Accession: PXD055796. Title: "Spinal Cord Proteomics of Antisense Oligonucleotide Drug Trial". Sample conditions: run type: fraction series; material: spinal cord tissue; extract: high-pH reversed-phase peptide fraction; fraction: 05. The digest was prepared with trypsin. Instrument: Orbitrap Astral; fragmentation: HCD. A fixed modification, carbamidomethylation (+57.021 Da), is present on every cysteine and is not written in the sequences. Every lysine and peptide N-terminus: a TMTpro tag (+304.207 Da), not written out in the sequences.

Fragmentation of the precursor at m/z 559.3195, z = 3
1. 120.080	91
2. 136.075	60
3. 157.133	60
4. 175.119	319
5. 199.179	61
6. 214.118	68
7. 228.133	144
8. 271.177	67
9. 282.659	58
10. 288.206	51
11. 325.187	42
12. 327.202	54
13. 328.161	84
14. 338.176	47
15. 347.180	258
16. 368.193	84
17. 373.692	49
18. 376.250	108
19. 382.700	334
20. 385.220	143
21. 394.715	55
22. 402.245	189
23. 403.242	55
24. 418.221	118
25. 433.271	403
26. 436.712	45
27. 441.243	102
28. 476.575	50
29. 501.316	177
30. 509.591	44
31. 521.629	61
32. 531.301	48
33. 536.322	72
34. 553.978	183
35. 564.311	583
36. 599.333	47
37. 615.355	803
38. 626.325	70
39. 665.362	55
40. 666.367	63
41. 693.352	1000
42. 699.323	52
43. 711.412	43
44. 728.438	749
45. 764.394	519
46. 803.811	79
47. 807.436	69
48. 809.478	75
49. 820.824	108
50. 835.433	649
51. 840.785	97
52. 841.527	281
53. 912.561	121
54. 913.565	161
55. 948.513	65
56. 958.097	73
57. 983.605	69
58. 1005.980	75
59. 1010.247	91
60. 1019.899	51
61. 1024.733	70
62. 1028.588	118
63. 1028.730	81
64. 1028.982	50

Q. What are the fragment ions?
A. y1 (175.12); y2 (288.21); y3 (402.25); y4 (501.32); y5 (615.36); y6 (728.44); y7 (841.53); y8 (912.56); y9 (983.61); b1 (376.25); b2 (433.27); b3 (564.31); b4 (693.35); b5 (764.39); b6 (835.43); b7 (948.51); y2-NH3 (271.18); y3-NH3 (385.22); y6-NH3 (711.41); a3 (536.32); a4 (665.36); a6 (807.44); int(NV) (214.12); int(LN) (228.13); int(LNV) (327.20); int(NVN) (328.16); int(LNVN) (441.24)

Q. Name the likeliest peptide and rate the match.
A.
1. AGMEAALLNVNLR (99%)